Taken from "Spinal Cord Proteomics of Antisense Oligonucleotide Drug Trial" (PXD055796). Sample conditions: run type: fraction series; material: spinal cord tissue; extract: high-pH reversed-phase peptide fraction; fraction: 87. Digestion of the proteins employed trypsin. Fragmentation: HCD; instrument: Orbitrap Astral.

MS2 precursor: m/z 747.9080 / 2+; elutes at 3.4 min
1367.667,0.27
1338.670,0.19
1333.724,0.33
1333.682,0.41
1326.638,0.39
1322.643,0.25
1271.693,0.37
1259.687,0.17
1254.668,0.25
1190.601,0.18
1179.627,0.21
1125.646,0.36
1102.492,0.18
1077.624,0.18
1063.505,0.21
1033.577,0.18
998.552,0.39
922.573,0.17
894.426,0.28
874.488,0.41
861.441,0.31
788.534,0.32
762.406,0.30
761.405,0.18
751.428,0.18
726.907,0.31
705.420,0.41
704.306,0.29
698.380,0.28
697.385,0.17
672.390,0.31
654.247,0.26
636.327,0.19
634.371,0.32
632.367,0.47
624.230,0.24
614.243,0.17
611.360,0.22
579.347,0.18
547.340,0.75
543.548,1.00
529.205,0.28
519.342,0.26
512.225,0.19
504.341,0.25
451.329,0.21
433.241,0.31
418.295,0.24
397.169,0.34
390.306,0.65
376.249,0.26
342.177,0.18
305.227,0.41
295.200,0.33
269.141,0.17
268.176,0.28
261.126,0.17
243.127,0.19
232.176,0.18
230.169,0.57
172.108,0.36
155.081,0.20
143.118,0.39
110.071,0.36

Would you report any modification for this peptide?
Yep: a TMTpro tag on the N-terminus, carbamidomethylation on C6 and a TMTpro tag on K7.

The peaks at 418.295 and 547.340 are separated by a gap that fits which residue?
Delta = 129.045; match: glutamate (E) (residue mass 129.043).

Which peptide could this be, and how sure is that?
(tmtpro)-IESYSC(cam)K(tmtpro), high, 95%

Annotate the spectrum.
a1 390.306; b1 418.295; a2 519.342; b2 547.340; b3 634.371; y3 698.380; y4 861.441

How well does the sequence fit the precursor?
Compared with the calculated m/z (747.9095), the error amounts to -2.0 ppm.

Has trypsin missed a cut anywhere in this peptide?
Missed sites: 0.

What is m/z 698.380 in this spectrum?
Identity of m/z 698.380: y3 - the last 3 residues (SCK), charge 1+.

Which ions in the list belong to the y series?
y3 and y4.